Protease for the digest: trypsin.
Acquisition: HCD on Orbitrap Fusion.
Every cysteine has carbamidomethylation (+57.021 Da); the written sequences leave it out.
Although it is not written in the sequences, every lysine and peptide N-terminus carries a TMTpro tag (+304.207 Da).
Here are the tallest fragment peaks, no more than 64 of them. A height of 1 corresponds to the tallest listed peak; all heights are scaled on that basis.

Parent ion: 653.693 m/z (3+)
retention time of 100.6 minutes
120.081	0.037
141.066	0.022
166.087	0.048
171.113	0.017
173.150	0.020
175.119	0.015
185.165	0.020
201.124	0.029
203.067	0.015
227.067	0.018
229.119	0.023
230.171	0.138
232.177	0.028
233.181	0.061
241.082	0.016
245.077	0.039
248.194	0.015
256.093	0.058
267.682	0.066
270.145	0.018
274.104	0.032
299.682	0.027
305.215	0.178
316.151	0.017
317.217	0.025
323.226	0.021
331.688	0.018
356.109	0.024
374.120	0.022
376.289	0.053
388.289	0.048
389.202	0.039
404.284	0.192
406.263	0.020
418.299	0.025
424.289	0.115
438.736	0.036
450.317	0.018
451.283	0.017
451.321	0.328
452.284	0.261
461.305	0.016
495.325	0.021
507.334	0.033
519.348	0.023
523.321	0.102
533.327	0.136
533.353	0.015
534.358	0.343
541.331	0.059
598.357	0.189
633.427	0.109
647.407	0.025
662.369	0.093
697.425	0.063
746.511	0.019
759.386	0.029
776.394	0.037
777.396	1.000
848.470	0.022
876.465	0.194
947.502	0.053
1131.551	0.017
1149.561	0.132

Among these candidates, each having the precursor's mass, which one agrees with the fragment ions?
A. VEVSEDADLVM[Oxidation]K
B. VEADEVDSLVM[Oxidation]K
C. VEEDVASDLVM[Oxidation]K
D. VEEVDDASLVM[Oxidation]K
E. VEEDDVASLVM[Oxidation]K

The answer is VEEDVASDLVM[Oxidation]K, option C.

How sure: very strong
Peak identities: {"451.321": "y1", "598.357": "y2", "299.682": "y2²⁺", "697.425": "y3", "404.284": "b1", "533.327": "b2", "662.369": "b3", "777.396": "b4", "876.465": "b5", "947.502": "b6", "1149.561": "b8", "534.358": "y2-CH4SO", "267.682": "y2-CH4SO²⁺", "633.427": "y3-CH4SO", "746.511": "y4-CH4SO", "759.386": "b4-H2O", "1131.551": "b8-H2O", "376.289": "a1", "848.470": "a5", "171.113": "VA internal", "201.124": "DL-CO internal", "203.067": "SD internal", "227.067": "ED-H2O internal", "229.119": "DL internal", "245.077": "ED internal", "256.093": "ASD-H2O internal", "274.104": "ASD internal", "316.151": "SDL internal", "356.109": "EED-H2O internal", "374.120": "EED internal", "305.215": "tag ion"}